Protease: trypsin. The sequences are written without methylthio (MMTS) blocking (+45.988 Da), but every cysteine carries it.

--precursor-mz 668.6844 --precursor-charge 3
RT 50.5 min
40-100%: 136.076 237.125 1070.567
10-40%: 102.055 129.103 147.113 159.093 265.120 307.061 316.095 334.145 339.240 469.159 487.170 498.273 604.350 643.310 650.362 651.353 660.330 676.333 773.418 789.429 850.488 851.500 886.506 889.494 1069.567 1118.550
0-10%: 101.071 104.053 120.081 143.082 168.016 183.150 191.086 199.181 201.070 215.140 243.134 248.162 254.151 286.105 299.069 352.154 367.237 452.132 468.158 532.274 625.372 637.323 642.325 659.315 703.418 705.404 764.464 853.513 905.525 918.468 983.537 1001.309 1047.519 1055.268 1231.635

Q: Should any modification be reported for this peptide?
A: No, none.

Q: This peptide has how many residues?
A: The peptide has 17 residues.

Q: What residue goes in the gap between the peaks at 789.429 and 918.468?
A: The gap equals 129.039 and corresponds to glutamate (E), which has a residue mass of 129.043.

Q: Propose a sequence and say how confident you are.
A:
1. KFSQNAIEEALIQQEQK (0.99)

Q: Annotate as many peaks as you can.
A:
| m/z | ion |
|---|---|
| 147.113 | y1 |
| 532.274 | y4 |
| 660.330 | y5 |
| 773.418 | y6 |
| 886.506 | y7 |
| 676.333 | b6 |
| 789.429 | b7 |
| 918.468 | b8 |
| 1047.519 | b9 |
| 1118.550 | b10 |
| 1231.635 | b11 |
| 129.103 | y1-H2O |
| 642.325 | y5-H2O |
| 643.310 | y5-NH3 |
| 1069.567 | y9-NH3 |
| 659.315 | b6-NH3 |
| 101.071 | Q immonium |
| 102.055 | E immonium |
| 120.081 | F immonium |

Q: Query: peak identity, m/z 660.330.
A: mz=660.330; ion=y5; description=the last 5 residues (QQEQK), charge 1+